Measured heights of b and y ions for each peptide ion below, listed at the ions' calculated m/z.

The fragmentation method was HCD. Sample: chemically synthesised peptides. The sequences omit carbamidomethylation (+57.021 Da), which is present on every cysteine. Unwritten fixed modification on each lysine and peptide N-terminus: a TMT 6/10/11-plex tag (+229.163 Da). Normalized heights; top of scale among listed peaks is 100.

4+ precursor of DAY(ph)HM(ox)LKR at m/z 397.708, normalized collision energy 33
(175.119,41) <y1+>
(266.692,22) <y2++>
(310.523,9) <y5+++>
(323.234,59) <y3++>
(345.197,71) <b1+>
(391.533,3) <y6+++>
(396.752,32) <y4++>
(398.665,79) <b4++>
(416.234,100) <b2+>
(465.281,25) <y5++>
(471.905,3) <b7+++>
(472.183,11) <b5++>
(622.315,4) <y7++>
(659.264,52) <b3+>
(796.323,5) <b4+>

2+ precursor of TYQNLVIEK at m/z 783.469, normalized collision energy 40
(331.218,86) <b1+>
(376.276,91) <y1+>
(494.281,49) <b2+>
(505.318,64) <y2+>
(618.402,67) <y3+>
(622.340,54) <b3+>
(717.471,35) <y4+>
(736.383,100) <b4+>
(830.555,16) <y5+>
(849.467,81) <b5+>
(944.598,13) <y6+>
(948.535,44) <b6+>
(1061.619,12) <b7+>
(1190.662,5) <b8+>

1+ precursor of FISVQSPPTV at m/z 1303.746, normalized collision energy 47
(219.134,11) <y2+>
(316.187,13) <y3+>
(377.239,100) <b1+>
(413.239,6) <y4+>
(490.323,39) <b2+>
(577.355,40) <b3+>
(676.423,3) <b4+>
(804.482,1) <b5+>

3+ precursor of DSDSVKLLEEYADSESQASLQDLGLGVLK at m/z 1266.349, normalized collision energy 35
(345.197,19) <b1+>
(376.276,59) <y1+>
(432.229,4) <b2+>
(489.360,52) <y2+>
(545.811,19) <b6++>
(547.256,47) <b3+>
(588.428,15) <y3+>
(602.353,20) <b7++>
(634.288,6) <b4+>
(645.450,77) <y4+>
(658.895,25) <b8++>
(723.416,36) <b9++>
(733.357,9) <b5+>
(758.534,25) <y5+>
(787.938,55) <b10++>
(815.555,84) <y6+>
(869.469,33) <b11++>
(904.988,28) <b12++>
(928.639,58) <y7+>
(962.501,100) <b13++>
(1006.017,19) <b14++>
(1043.666,45) <y8+>
(1070.539,42) <b15++>
(1090.615,16) <b6+>
(1114.055,28) <b16++>
(1171.725,38) <y9+>
(1178.084,34) <b17++>
(1203.698,13) <b7+>
(1213.602,33) <b18++>
(1257.118,20) <b19++>
(1284.809,21) <y10+>
(1313.660,7) <b20++>
(1316.783,12) <b8+>
(1371.841,31) <y11+>
(1377.690,11) <b21++>
(1435.203,21) <b22++>
(1442.878,18) <y12+>
(1445.825,10) <b9+>
(1491.745,5) <b23++>
(1520.256,4) <b24++>
(1570.937,4) <y13+>
(1574.868,8) <b10+>
(1576.798,4) <b25++>
(1605.309,2) <b26++>
(1625.895,2) <y26++>
(1657.969,7) <y14+>
(1737.931,5) <b11+>
(1808.968,3) <b12+>
(1874.043,4) <y16+>
(1923.995,4) <b13+>

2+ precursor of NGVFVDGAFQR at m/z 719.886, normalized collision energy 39
(175.119,43) <y1+>
(303.178,6) <y2+>
(344.213,19) <b1+>
(401.235,28) <b2+>
(450.246,4) <y3+>
(500.303,34) <b3+>
(521.283,2) <y4+>
(578.305,100) <y5+>
(647.371,27) <b4+>
(693.331,5) <y6+>
(746.440,7) <b5+>
(792.400,4) <y7+>
(861.467,18) <b6+>
(918.488,12) <b7+>
(939.468,7) <y8+>
(989.525,9) <b8+>
(1038.537,1) <y9+>
(1095.558,5) <y10+>

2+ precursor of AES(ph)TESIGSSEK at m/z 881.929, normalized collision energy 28
(301.207,44) <b1+>
(376.276,94) <y1+>
(430.250,72) <b2+>
(505.318,18) <y2+>
(592.350,23) <y3+>
(679.382,21) <y4+>
(736.404,100) <y5+>
(827.339,24) <b5+>
(936.520,59) <y7+>
(1065.562,19) <y8+>
(1166.610,54) <y9+>
(1333.609,10) <y10+>

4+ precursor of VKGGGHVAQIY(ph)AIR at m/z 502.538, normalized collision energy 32
(175.119,8) <y1+>
(288.203,2) <y2+>
(332.211,31) <b6+++>
(358.181,3) <y5++>
(359.240,4) <y3+>
(365.234,10) <b7+++>
(388.913,14) <b8+++>
(422.210,2) <y6++>
(429.284,21) <b5++>
(431.599,13) <b9+++>
(441.219,2) <y12+++>
(457.728,1) <y7++>
(469.294,2) <b10+++>
(497.814,100) <b6++>
(547.348,12) <b7++>
(550.304,2) <b11+++>
(573.983,2) <b12+++>
(582.866,13) <b8++>
(602.270,17) <y4+>
(646.896,6) <b9++>
(715.354,16) <y5+>
(843.412,4) <y6+>
(914.450,17) <y7+>
(1013.518,2) <y8+>

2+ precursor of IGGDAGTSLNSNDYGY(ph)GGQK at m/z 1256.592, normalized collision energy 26
(343.254,31) <b1+>
(376.276,33) <y1+>
(400.276,12) <b2+>
(457.297,6) <b3+>
(572.324,100) <b4+>
(618.377,22) <y4+>
(643.361,20) <b5+>
(700.383,8) <b6+>
(801.430,11) <b7+>
(888.462,10) <b8+>
(918.428,19) <y6+>
(1001.547,18) <b9+>
(1081.492,76) <y7+>
(1085.468,11) <y19++>
(1115.589,14) <b10+>
(1196.519,11) <y8+>
(1310.562,7) <y9+>
(1316.664,11) <b12+>
(1397.594,15) <y10+>
(1431.691,52) <b13+>
(1511.636,16) <y11+>
(1594.755,8) <b14+>
(1624.721,6) <y12+>
(1711.753,9) <y13+>
(1869.822,9) <y15+>
(1940.859,23) <y16+>

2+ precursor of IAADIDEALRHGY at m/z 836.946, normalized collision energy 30
(182.081,1) <y1+>
(343.254,37) <b1+>
(376.162,19) <y3+>
(414.291,21) <b2+>
(485.328,10) <b3+>
(532.263,4) <y4+>
(600.355,44) <b4+>
(645.347,3) <y5+>
(649.369,34) <b10++>
(713.440,5) <b5+>
(716.384,16) <y6+>
(717.899,10) <b11++>
(746.409,16) <b12++>
(828.466,100) <b6+>
(845.426,48) <y7+>
(957.509,12) <b7+>
(960.453,6) <y8+>
(1028.546,7) <b8+>
(1073.537,27) <y9+>
(1141.630,4) <b9+>
(1188.564,6) <y10+>
(1259.601,9) <y11+>
(1297.731,3) <b10+>
(1330.639,17) <y12+>

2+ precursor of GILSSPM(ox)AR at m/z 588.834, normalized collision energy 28
(175.119,100) <y1+>
(246.156,21) <y2+>
(287.192,34) <b1+>
(400.276,67) <b2+>
(490.244,23) <y4+>
(513.360,56) <b3+>
(577.276,21) <y5+>
(600.392,32) <b4+>
(664.308,27) <y6+>
(687.424,100) <b5+>
(777.392,46) <y7+>
(890.476,19) <y8+>
(931.512,26) <b7+>
(1002.549,19) <b8+>

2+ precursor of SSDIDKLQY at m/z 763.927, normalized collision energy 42
(182.081,2) <y1+>
(317.202,18) <b1+>
(404.234,9) <b2+>
(519.261,100) <b3+>
(552.819,20) <b6++>
(609.361,7) <b7++>
(632.345,14) <b4+>
(673.390,4) <b8++>
(747.372,88) <b5+>
(780.482,20) <y4+>
(895.509,5) <y5+>
(1008.593,5) <y6+>
(1123.620,1) <y7+>
(1210.652,2) <y8+>

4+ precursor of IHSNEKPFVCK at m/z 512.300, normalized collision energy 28
(240.660,9) <b2++>
(268.657,7) <y2++>
(284.176,8) <b3++>
(318.191,4) <y3++>
(341.198,13) <b4++>
(343.254,7) <b1+>
(376.276,27) <y1+>
(389.901,100) <b6+++>
(391.725,9) <y4++>
(405.719,23) <b5++>
(412.923,2) <y6+++>
(422.252,25) <b7+++>
(440.252,39) <y5++>
(455.937,3) <y7+++>
(471.275,59) <b8+++>
(480.313,17) <b2+>
(504.298,37) <b9+++>
(522.962,2) <y9+++>
(536.306,96) <y2+>
(557.641,5) <b10+++>
(567.345,2) <b3+>
(584.348,82) <b6++>
(618.881,12) <y6++>
(635.375,23) <y3+>
(681.388,1) <b4+>
(683.402,6) <y7++>
(706.409,10) <b8++>
(740.423,8) <y8++>
(755.943,6) <b9++>
(782.443,9) <y4+>
(783.939,3) <y9++>
(810.431,2) <b5+>
(879.496,25) <y5+>

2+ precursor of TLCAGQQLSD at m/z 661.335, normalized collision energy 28
(134.045,4) <y1+>
(221.077,42) <y2+>
(331.218,6) <b1+>
(334.161,17) <y3+>
(444.302,17) <b2+>
(462.219,8) <y4+>
(604.333,55) <b3+>
(675.370,100) <b4+>
(732.391,47) <b5+>
(860.450,77) <b6+>
(988.508,86) <b7+>
(1101.592,17) <b8+>

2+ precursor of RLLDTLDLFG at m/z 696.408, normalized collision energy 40
(223.108,11) <y2+>
(386.271,2) <b1+>
(414.761,7) <b5++>
(471.303,7) <b6++>
(528.816,100) <b7++>
(585.358,5) <b8++>
(727.466,9) <b4+>
(828.514,2) <b5+>
(941.598,1) <b6+>
(1056.625,25) <b7+>
(1169.709,1) <b8+>